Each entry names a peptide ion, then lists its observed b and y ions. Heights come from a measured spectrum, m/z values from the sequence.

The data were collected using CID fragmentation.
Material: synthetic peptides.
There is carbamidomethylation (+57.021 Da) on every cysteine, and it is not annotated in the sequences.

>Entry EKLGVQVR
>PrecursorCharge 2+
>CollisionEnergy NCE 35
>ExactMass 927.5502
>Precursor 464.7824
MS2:
175.119, 8 "y1"; 251.161, 1 "y4 2+"; 258.145, 9 "b2"; 274.187, 10 "y2"; 328.192, 1 "b6 2+"
336.214, 3 "y6 2+"; 371.229, 31 "b3"; 377.727, 1 "b7 2+"; 400.261, 25 "y7 2+"; 402.246, 39 "y3"
428.250, 4 "b4"; 501.314, 12 "y4"; 527.319, 5 "b5"; 558.336, 63 "y5"; 655.377, 2 "b6"
671.420, 100 "y6"; 754.446, 4 "b7"; 799.515, 1 "y7"

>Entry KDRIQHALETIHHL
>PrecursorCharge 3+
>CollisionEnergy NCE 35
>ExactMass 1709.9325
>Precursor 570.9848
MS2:
244.129, 4 "b2"; 257.161, 3 "b4 2+"; 260.156, 5 "y4 2+"; 269.161, 17 "y2"; 321.190, 2 "b5 2+"
375.201, 6 "y6 2+"; 389.720, 11 "b6 2+"; 400.230, 1 "b3"; 406.220, 11 "y3"; 425.238, 35 "b7 2+"
467.261, 13 "y8 2+"; 481.780, 26 "b8 2+"; 513.314, 12 "b4"; 519.304, 8 "y4"; 535.791, 12 "y9 2+"
546.301, 23 "b9 2+"; 596.825, 8 "b10 2+"; 599.820, 2 "y10 2+"; 620.352, 11 "y5"; 641.373, 6 "b5"
653.367, 10 "b11 2+"; 656.362, 7 "y11 2+"; 721.897, 69 "b12 2+"; 734.413, 29 "y12 2+"; 749.394, 13 "y6"
778.432, 3 "b6"; 790.426, 100 "b13 2+"; 791.926, 57 "y13 2+"; 849.469, 2 "b7"; 862.478, 21 "y7"
933.515, 6 "y8"; 1070.574, 1 "y9"; 1198.633, 1 "y10"; 1305.727, 1 "b11"; 1442.786, 1 "b12"

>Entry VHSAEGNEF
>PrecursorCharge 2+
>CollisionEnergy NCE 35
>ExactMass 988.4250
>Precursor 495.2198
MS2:
166.086, 38 "y1"; 198.106, 1 "b4 2+"; 237.135, 4 "b2"; 295.129, 6 "y2"; 324.167, 2 "b3"
348.159, 3 "b7 2+"; 395.204, 10 "b4"; 409.172, 2 "y3"; 412.680, 55 "b8 2+"; 445.686, 1 "y8 2+"
466.193, 7 "y4"; 524.246, 20 "b5"; 581.268, 5 "b6"; 595.236, 4 "y5"; 666.273, 1 "y6"
695.311, 23 "b7"; 753.305, 3 "y7"; 824.353, 100 "b8"; 890.364, 1 "y8"